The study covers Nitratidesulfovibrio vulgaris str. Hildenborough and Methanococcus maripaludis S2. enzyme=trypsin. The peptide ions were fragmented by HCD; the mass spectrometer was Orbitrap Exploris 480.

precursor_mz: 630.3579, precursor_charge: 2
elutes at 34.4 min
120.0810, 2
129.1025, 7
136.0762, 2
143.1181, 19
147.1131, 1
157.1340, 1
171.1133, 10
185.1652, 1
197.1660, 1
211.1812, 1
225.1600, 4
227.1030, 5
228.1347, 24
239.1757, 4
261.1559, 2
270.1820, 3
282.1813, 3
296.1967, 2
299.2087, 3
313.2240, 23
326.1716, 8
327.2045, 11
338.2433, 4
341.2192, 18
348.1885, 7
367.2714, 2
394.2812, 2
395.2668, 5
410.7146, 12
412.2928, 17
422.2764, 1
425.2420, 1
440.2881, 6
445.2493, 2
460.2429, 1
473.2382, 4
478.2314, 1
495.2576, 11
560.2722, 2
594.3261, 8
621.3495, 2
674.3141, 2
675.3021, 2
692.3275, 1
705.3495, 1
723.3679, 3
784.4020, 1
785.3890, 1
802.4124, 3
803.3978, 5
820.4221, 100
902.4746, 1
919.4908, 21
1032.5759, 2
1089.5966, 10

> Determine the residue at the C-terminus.
Lysine (K).

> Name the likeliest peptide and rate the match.
GLGLVPEVFSNK
Confidence in the match: confident

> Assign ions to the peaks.
820.4221 y7; 228.1347 b3; 313.2240 a4; 919.4908 y8; 143.1181 a2; 341.2192 b4; 412.2928 a5; 410.7146 y7²⁺; 495.2576 y4; 171.1133 b2; 1089.5966 y10; 326.1716 int(VPE); 594.3261 y5; 348.1885 y3; 129.1025 y1-H2O; 440.2881 b5; 227.1030 int(PE); 803.3978 y7-NH3; 473.2382 int(PEVF); 802.4124 y7-H2O; 270.1820 int(GLV); 723.3679 y6; 560.2722 int(PEVFS); 621.3495 precursor-H2O²⁺; 120.0810 imm F; 261.1559 y2; 674.3141 int(PEVFSN); 1032.5759 y9; 422.2764 b5-H2O; 147.1131 y1; 478.2314 y4-NH3; 425.2420 int(VPEV)

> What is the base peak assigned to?
The peak at m/z 820.4221 is assigned to y7, which represents the last 7 residues (PEVFSNK), charge 1+.

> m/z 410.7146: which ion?
m/z 410.7146 is labelled y7²⁺, which refers to the last 7 residues (PEVFSNK), charge 2+.

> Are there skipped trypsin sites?
Zero.

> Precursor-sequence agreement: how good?
We calculate m/z 630.3533, so the error is +7.2 ppm.